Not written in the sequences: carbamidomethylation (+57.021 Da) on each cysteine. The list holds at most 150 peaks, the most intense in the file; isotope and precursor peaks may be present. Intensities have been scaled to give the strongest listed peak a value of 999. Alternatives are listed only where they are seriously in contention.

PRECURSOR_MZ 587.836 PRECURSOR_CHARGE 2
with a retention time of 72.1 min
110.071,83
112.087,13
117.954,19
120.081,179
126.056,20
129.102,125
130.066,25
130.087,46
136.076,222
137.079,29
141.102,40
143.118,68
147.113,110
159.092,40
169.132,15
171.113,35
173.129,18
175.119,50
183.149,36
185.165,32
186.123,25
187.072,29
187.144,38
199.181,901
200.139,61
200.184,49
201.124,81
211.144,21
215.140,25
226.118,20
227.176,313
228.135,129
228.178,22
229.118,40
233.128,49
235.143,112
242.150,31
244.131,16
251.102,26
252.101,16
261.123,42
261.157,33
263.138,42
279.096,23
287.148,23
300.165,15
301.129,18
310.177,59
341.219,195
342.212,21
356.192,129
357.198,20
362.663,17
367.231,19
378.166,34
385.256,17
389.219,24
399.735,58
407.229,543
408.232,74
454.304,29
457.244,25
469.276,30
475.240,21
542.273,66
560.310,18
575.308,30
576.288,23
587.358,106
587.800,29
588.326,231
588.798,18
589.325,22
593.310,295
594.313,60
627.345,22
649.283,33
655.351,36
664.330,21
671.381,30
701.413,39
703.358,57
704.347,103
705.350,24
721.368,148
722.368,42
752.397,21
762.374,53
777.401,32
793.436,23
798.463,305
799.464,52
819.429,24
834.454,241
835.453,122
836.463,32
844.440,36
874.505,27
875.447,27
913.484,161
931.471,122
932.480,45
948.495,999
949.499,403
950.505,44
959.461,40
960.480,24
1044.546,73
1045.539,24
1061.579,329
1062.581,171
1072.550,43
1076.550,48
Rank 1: ILNLQWPYK, 99%
Modifications: none
From protein: Integrin alpha-V (Itgav, P43406)
Species: Mus musculus
Observed mass: 1173.657 Da
Termini: one end was not made by the enzyme
Order not shown by the fragments: none
Annotation: y1 (147.11) | y2 (310.18) | y3 (407.23) | y4 (593.31) | y5 (721.37) | y6 (834.45) | y7 (948.50) | y8 (1061.58) | b2 (227.18) | b3 (341.22) | b4 (454.30) | y1-H2O (129.10) | y1-NH3 (130.09) | y3-H2O (389.22) | y4-NH3 (576.29) | y5-NH3 (704.35) | y7-NH3 (931.47) | y8-NH3 (1044.55) | a2 (199.18) | internal LN-CO (200.14) | internal LN (228.14) | internal PY-CO (233.13) | internal LQ (242.15) | internal PY (261.12) | internal NLQ (356.19) | internal LNLQ (469.28) | internal NLQW (542.27) | immonium Y (136.08) | immonium W (159.09) | immonium Y isotope (137.08) | a2 isotope (200.18) | b2 isotope (228.18) | internal NLQ isotope (357.20) | y3 isotope (408.23) | y4 isotope (594.31) | y5-NH3 isotope (705.35) | y5 isotope (722.37) | y6 isotope (835.45) | y6 2nd isotope (836.46) | y7-NH3 isotope (932.48) | y7 isotope (949.50) | y7 2nd isotope (950.51) | y8 isotope (1062.58)

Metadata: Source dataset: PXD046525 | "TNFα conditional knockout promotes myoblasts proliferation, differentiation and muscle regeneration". Taxon: Mus musculus. The sample: material: primary myoblasts; genotype: floxed control (Tnf flox); time: 2 days differentiation; extract: cytoplasmic protein fraction. The sample was digested using trypsin. Instrument: Orbitrap Exploris 480; fragmentation: HCD.